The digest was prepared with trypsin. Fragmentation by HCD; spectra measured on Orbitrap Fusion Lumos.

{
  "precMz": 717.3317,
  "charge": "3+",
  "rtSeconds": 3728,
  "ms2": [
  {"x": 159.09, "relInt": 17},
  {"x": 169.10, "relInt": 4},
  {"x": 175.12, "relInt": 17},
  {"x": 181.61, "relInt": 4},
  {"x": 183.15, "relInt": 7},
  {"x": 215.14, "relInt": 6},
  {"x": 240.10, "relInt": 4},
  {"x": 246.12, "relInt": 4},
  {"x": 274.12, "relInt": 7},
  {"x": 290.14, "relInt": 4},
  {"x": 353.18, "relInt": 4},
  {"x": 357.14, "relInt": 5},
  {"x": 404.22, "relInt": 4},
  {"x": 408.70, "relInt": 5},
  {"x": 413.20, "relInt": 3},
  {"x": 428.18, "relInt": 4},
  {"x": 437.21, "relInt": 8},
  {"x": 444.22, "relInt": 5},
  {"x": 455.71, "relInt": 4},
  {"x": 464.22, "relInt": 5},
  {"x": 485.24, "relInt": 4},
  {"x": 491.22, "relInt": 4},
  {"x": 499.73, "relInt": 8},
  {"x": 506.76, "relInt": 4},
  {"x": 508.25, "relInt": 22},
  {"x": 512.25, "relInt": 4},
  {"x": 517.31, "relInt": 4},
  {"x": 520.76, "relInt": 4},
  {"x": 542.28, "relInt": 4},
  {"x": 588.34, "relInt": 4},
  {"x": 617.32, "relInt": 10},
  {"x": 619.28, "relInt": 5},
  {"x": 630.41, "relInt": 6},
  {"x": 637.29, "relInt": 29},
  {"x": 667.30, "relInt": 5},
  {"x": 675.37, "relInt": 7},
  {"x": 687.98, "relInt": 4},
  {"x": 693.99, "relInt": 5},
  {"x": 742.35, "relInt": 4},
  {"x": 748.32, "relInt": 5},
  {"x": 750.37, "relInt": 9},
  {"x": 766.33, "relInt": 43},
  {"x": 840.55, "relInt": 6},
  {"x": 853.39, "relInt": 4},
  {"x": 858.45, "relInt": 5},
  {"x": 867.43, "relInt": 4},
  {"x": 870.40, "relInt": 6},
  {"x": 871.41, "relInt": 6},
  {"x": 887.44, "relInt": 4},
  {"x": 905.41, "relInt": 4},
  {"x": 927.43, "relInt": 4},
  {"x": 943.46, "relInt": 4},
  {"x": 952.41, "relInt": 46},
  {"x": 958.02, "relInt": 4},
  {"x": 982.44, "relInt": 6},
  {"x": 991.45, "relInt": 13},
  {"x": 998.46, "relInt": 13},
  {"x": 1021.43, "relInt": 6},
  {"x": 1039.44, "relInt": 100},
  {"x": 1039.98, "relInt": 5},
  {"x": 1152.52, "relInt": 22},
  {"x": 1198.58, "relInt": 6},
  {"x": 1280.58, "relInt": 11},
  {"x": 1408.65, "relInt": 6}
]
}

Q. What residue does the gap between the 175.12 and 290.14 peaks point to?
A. Here the gap is 115.02, a match for aspartate (D) with its residue mass of 115.03.

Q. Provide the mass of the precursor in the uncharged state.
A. 2148.973 Da. Working: subtract the proton mass 1.00728 from the m/z, then multiply by 3.

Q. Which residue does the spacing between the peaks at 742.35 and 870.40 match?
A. Peak-to-peak difference 128.05; matches glutamine (Q), residue mass 128.06.

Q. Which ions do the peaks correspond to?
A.
175.12	y1
290.14	y2
437.21	y3
508.25	y4
637.29	y5
766.33	y6
952.41	y7
1039.44	y8
1152.52	y9
1280.58	y10
1408.65	y11
991.45	y16^2
1039.98	y17^2
169.10	b2
428.18	b5
742.35	b7
870.40	b8
998.46	b9
499.73	b9^2
1198.58	b11
491.22	y4-17
619.28	y5-18
748.32	y6-18
1021.43	y8-18
982.44	y16-18^2
853.39	b8-17
246.12	int SW-28
274.12	int SW
357.14	int PGSD
159.09	imm W
871.41	b8 iso1

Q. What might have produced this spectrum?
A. APGSDKWQQISWEEAFDR (0.99)